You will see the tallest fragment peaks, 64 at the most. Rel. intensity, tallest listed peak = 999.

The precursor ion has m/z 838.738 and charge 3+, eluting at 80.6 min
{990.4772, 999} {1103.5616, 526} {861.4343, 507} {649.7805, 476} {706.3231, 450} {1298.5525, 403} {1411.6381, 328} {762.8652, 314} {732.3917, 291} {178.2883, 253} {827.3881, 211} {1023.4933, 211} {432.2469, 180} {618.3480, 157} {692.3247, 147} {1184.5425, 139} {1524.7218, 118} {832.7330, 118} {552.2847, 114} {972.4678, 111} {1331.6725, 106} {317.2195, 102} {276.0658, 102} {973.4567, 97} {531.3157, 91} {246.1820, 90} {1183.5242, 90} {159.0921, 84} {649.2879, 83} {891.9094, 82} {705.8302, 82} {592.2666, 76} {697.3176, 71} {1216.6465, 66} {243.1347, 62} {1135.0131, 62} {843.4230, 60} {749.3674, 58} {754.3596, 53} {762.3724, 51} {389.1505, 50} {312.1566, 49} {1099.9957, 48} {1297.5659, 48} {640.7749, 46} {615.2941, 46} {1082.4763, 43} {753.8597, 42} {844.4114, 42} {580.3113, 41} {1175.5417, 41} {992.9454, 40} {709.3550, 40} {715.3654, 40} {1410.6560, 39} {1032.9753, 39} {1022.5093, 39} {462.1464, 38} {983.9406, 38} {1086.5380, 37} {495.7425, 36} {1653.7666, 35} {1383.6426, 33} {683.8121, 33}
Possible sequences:
1) N(+0.98)TLLHEQWC(+57.02)DLLEENSVDAVK: 95%
Modified residues: deamidation on N1 and carbamidomethylation on C9
Monoisotopic mass: 2513.1744 Da
Bond coverage: 15 of 20
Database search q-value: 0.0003
Source protein: DNA-directed RNA polymerase subunit beta' (rpoC, P0A8T8)
Protein positions: 861-881
Residues the ladder does not order: N1-H5, Q7-W8
Peak identities:
246.1820,y2
317.2195,y3
432.2469,y4
531.3157,y5
618.3480,y6
732.3917,y7
861.4343,y8
990.4772,y9
495.7425,y9^2
1103.5616,y10
552.2847,y10^2
1216.6465,y11
1331.6725,y12
580.3113,b5
709.3550,b6
1023.4933,b8
1183.5242,b9
592.2666,b9^2
1298.5525,b10
649.7805,b10^2
1411.6381,b11
706.3231,b11^2
1524.7218,b12
762.8652,b12^2
1653.7666,b13
827.3881,b13^2
891.9094,b14^2
1135.0131,b19^2
1184.5425,b20^2
715.3654,y7-17
843.4230,y8-18
844.4114,y8-17
972.4678,y9-18
973.4567,y9-17
1086.5380,y10-17
312.1566,b3-18
692.3247,b6-17
640.7749,b10-18^2
697.3176,b11-18^2
753.8597,b12-18^2
983.9406,b16-17^2
1032.9753,b17-18^2
1175.5417,b20-18^2
1383.6426,a11
832.7330,prec-18^3
243.1347,LE internal
276.0658,C(+57.02)D internal
389.1505,C(+57.02)DL internal
462.1464,WC(+57.02)D internal
159.0921,immonium W
754.3596,b12-18^2 iso1

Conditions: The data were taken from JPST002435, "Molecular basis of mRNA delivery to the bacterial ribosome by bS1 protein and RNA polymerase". The sample under study is from Escherichia coli. Sample conditions: fraction: peptide SEC fraction 8. Peptides were generated by digestion with trypsin. Fragmentation: HCD; instrument: Orbitrap Fusion Lumos.